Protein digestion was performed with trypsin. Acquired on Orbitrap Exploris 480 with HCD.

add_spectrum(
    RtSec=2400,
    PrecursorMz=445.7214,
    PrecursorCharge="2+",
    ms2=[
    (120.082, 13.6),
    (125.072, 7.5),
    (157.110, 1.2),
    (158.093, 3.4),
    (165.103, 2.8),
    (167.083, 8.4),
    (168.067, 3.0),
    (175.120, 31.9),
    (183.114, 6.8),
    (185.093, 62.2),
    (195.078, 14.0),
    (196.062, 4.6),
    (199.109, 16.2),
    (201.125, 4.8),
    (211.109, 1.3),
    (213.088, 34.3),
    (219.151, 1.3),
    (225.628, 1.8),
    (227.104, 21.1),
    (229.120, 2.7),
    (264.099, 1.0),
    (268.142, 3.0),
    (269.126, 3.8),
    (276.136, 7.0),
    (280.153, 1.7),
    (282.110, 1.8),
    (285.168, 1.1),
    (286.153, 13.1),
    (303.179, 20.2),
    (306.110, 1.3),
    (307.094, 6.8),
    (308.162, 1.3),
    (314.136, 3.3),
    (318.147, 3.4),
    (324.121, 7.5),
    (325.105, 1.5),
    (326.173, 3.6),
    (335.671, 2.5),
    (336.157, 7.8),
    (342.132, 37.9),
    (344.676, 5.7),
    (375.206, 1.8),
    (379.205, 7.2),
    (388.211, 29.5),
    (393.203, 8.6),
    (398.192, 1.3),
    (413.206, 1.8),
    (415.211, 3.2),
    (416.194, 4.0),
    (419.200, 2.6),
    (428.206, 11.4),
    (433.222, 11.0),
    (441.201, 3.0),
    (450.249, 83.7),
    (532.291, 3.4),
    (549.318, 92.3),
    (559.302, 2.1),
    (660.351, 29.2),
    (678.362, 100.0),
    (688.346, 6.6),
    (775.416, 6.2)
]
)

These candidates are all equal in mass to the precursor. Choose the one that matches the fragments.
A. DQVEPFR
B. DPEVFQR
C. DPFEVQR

DPEVFQR, listed as B. Compare the matched b and y ions: 3 for A, 10 for B and 6 for C.

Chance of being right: 0.99
Identified fragments: 120.082 imm. F; 157.110 y1-H2O; 158.093 y1-NH3; 175.120 y1; 185.093 a2; 195.078 b2-H2O; 199.109 internal-PE-CO; 201.125 internal-EV-CO; 211.109 internal-EV-H2O; 213.088 b2; 227.104 internal-PE; 229.120 internal-EV; 276.136 internal-FQ; 285.168 y2-H2O; 286.153 y2-NH3; 303.179 y2; 308.162 internal-PEV-H2O; 314.136 a3; 324.121 b3-H2O; 326.173 internal-PEV; 342.132 b3; 375.206 internal-VFQ; 379.205 y6-H2O^2; 388.211 y6^2; 413.206 a4; 433.222 y3-NH3; 441.201 b4; 450.249 y3; 532.291 y4-NH3; 549.318 y4; 660.351 y5-H2O; 678.362 y5; 775.416 y6